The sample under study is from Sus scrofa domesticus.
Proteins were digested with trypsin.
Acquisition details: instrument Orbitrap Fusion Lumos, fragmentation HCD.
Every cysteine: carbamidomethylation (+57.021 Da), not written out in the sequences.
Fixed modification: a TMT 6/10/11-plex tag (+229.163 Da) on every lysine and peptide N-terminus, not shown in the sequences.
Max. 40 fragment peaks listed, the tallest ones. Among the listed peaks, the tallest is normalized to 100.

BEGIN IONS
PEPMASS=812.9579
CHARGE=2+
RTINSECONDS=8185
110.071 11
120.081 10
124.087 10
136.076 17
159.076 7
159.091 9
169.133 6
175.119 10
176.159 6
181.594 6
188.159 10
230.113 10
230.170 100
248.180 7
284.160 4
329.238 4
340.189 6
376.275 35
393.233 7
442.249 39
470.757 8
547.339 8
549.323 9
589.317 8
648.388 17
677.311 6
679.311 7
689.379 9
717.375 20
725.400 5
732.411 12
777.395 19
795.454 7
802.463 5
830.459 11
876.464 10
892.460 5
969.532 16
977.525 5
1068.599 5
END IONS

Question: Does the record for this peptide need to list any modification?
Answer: No modifications to list.

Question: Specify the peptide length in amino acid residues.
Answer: The peptide is 10 residues long.

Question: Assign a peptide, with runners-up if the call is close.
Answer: PDFQLFTGNK
Estimated probability: 0.99
Other contenders: none

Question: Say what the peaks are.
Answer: 376.275 (y1); 547.339 (y3); 648.388 (y4); 795.454 (y5); 442.249 (b2); 589.317 (b3); 717.375 (b4); 830.459 (b5); 977.525 (b6); 689.379 (a4); 802.463 (a5); 120.081 (immonium F); 230.170 (whole tag)

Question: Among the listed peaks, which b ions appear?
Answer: b2, b3, b4, b5 and b6.

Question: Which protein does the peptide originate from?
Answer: ERO1-like protein alpha (ERO1A, B6CVD7), residues 325 to 334 (shared; other genes: 1).